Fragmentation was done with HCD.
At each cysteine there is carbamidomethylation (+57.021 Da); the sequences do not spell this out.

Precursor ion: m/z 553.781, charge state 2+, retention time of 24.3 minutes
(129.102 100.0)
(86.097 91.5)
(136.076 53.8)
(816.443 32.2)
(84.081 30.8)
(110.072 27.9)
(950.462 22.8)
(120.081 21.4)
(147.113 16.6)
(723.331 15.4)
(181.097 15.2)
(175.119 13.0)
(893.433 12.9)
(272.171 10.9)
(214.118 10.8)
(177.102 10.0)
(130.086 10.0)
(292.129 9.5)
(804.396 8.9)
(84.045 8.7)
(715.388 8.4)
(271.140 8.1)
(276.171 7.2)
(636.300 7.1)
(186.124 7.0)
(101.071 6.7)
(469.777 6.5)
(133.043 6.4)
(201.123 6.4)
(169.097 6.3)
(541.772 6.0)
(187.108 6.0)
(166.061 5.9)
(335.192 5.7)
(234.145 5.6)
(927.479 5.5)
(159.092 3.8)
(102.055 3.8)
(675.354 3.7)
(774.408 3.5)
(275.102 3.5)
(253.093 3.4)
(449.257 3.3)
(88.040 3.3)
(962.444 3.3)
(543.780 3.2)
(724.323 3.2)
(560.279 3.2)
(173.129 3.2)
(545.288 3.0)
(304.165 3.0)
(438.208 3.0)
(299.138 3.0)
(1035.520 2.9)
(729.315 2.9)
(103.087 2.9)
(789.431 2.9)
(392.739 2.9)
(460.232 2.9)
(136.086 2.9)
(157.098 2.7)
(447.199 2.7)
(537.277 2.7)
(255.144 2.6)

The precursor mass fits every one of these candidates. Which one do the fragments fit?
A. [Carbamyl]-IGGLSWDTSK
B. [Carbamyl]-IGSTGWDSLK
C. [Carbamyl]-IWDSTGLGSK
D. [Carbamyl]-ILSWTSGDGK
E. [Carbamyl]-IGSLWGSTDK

Answer A: [Carbamyl]-IGGLSWDTSK.

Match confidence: highly likely
Matched peaks: 84.08 = imm K-NH3; 86.10 = imm L/I; 88.04 = imm D; 129.10 = a(1); 130.09 = y(1)-NH3; 147.11 = y(1); 157.10 = b(1); 159.09 = imm W; 173.13 = LS-CO internal; 186.12 = a(2); 201.12 = LS internal; 214.12 = b(2); 234.15 = y(2); 271.14 = b(3); 335.19 = y(3); 636.30 = y(5); 723.33 = y(6); 893.43 = y(8); 950.46 = y(9)